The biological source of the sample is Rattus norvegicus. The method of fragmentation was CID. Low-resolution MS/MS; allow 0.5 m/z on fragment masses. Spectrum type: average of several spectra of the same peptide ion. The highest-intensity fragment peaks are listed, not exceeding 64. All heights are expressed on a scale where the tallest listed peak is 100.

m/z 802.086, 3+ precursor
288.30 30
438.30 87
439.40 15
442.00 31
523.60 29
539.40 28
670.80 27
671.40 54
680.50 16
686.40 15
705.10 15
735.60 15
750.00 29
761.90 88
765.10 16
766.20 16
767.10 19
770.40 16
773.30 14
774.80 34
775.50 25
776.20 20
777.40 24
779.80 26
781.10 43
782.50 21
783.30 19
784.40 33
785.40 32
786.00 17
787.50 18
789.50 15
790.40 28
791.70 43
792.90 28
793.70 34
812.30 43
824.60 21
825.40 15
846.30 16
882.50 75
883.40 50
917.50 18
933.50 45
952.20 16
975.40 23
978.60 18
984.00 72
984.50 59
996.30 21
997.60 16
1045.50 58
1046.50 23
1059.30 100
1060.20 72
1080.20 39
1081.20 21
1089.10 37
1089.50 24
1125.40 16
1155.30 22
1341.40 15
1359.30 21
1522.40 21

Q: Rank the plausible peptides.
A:
1. NIDGEALVAIESFYPVFTPPPK (0.99)

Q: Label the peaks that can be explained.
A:
  761.90 b14²⁺ or y13²⁺
  438.30 y4
  882.50 y8
  984.00 b18²⁺
  1045.50 y9
  671.40 b13-H2O²⁺
  933.50 b17²⁺
  812.30 b8
  1089.10 y20²⁺
  784.40 a8
  785.40 y7
  539.40 y5
  1046.50 y9 13C
  680.50 b13²⁺
  846.30 y15²⁺
  1125.40 b11
  686.40 y6
  705.10 y12²⁺
  439.40 y4 13C